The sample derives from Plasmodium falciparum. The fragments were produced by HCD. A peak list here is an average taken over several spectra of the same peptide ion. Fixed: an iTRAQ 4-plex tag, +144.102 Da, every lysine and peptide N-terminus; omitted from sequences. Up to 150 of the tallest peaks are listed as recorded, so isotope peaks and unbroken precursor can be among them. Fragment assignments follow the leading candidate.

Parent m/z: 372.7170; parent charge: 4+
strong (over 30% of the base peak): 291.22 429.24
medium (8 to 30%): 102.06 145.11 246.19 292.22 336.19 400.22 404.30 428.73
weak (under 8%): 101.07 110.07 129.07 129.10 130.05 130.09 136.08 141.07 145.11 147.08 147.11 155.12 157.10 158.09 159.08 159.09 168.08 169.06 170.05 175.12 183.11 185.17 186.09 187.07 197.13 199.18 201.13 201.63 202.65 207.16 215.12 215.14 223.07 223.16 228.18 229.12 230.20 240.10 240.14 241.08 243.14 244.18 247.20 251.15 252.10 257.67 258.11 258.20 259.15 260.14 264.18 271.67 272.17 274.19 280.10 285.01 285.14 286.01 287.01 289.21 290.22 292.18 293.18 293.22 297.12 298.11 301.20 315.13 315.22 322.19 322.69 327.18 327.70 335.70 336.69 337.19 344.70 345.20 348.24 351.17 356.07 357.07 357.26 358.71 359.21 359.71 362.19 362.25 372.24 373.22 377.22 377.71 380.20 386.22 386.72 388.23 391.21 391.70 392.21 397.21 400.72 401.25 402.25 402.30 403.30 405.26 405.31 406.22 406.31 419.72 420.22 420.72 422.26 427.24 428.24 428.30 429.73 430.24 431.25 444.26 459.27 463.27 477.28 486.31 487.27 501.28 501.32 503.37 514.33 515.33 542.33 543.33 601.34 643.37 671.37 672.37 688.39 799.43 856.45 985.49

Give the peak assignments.
101.07 is imm Q, 102.06 is imm E, 110.07 is imm H, 145.11 is intact tag, 158.09 is internal QG-CO, 159.08 is internal GE-CO, 169.06 is internal GE-H2O, 186.09 is internal QG, 187.07 is internal GE, 201.13 is internal EV-CO, 202.65 is y2++, 215.12 is b2++, 215.14 is internal LE-CO, 223.16 is internal HL-CO, 229.12 is internal EV, 240.10 is internal EQ-H2O, 243.14 is internal LE, 251.15 is internal HL, 258.11 is internal EQ, 264.18 is a1, 271.67 is b3++, 272.17 is b3++ M+1, 274.19 is y1-NH3, 291.22 is y1, 292.18 is b1, 292.22 is y1 M+1, 293.18 is b1 M+1, 293.22 is y1 M+2, 297.12 is internal EQG-H2O, 315.13 is internal EQG, 327.18 is b4-H2O++, 336.19 is b4++, 336.69 is b4++ M+1, 337.19 is b4++ M+2, 362.19 is internal HLE-H2O, 380.20 is internal HLE, 391.21 is b5-H2O++, 391.70 is b5-NH3++, 392.21 is b5-NH3++ M+1, 400.22 is b5++, 400.72 is b5++ M+1, 401.25 is a2, 402.25 is a2 M+1, 404.30 is y2, 405.31 is y2 M+1, 406.31 is y2 M+2, 419.72 is b6-H2O++, 420.22 is b6-NH3++, 420.72 is b6-NH3++ M+1, 428.73 is b6++, 429.24 is b2, 430.24 is b2 M+1, 431.25 is b2 M+2, 503.37 is y3, 514.33 is a3, 515.33 is a3 M+1, 542.33 is b3, 543.33 is b3 M+1, 643.37 is a4, 671.37 is b4, 672.37 is b4 M+1, 799.43 is b5, 856.45 is b6, 985.49 is b7

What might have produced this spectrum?
FHLEQGEVIK (99%)

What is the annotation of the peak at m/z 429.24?
m/z: 429.24 | Ion: b2 | Description: the first 2 residues (FH), charge 1+

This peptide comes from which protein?
Peptidyl-prolyl cis-trans isomerase FKBP35 (FKBP35, Q8I4V8), residues 67 to 76.

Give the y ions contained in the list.
y1, y2 and y3.

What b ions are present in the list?
b1, b2, b3, b4, b5, b6 and b7.